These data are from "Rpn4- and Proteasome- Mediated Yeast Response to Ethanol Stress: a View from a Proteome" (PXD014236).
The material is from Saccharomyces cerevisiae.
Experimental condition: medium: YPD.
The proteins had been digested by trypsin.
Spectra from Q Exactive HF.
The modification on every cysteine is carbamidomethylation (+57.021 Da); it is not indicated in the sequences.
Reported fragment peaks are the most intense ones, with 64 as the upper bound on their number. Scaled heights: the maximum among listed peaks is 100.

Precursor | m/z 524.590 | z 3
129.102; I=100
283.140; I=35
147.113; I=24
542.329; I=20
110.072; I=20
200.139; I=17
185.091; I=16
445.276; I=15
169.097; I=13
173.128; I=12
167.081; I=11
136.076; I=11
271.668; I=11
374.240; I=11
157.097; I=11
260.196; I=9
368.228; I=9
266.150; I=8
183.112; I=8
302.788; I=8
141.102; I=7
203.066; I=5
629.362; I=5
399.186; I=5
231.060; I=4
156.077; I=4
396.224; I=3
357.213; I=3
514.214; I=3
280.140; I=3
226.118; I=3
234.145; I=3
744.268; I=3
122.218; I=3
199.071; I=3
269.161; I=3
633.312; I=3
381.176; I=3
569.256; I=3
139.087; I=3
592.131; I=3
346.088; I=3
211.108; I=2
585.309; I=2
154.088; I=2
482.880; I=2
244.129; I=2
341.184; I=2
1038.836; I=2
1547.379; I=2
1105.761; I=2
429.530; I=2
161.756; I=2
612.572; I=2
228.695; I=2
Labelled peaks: y1-H2O = 129.102 | y1 = 147.113 | b2-NH3 = 183.112 | b2 = 200.139 | y2 = 260.196 | y5^2 = 271.668 | internal-PAN = 283.140 | internal-DDD = 346.088 | y3-NH3 = 357.213 | y3 = 374.240 | internal-PANI = 396.224 | internal-PSVD = 399.186 | y4 = 445.276 | internal-PSVDD = 514.214 | y5 = 542.329 | y6 = 629.362
Assignment: AKPSVDDDDSPANIK
Estimated confidence: 99%
PTMs: none
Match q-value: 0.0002
Protein match: [NU+] prion formation protein 1 (NEW1, Q08972)
Residues: 1137-1151
Protein's organism: Saccharomyces cerevisiae
Cleavage: one end was not made by the enzyme